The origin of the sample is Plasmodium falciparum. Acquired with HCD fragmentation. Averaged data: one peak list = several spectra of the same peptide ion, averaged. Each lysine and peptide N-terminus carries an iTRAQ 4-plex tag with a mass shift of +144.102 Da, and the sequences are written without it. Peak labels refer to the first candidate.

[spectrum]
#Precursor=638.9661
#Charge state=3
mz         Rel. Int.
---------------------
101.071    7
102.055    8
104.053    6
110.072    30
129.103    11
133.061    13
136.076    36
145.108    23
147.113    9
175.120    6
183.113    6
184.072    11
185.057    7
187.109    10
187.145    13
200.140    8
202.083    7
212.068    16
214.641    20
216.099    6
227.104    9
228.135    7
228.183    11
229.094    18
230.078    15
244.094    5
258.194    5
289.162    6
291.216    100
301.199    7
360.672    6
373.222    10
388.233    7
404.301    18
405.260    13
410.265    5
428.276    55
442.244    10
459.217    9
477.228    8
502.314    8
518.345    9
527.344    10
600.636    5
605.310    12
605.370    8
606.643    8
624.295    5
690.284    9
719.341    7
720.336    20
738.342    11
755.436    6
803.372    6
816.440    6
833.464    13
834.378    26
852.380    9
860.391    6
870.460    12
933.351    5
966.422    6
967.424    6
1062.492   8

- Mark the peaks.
  291.216 [y1] | 428.276 [y2] | 214.641 [y2(2+)] | 527.344 [y3] | 755.436 [y5] | 870.460 [y6] | 258.194 [b1] | 373.222 [b2] | 410.265 [y2-H2O] | 442.244 [b3-H3PO4] | 605.310 [b4-H3PO4] | 720.336 [b5-H3PO4] | 834.378 [b6-H3PO4] | 1062.492 [b8-H3PO4] | 200.140 [int. NI-CO] | 202.083 [int. DN-CO] | 228.135 [int. NI] | 229.094 [int. NN] | 230.078 [int. DN] | 110.072 [imm H] | 136.076 [imm Y] | 145.108 [cleaved tag]

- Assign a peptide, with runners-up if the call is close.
  IDS(ph)YDNIDNNVHK
Match confidence: 99%

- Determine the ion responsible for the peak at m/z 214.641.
  The signal at m/z 214.641 is annotated y2(2+): the last 2 residues (HK), charge 2+.

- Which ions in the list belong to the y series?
  y1, y2, y3, y5 and y6.

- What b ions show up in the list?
  b1 and b2.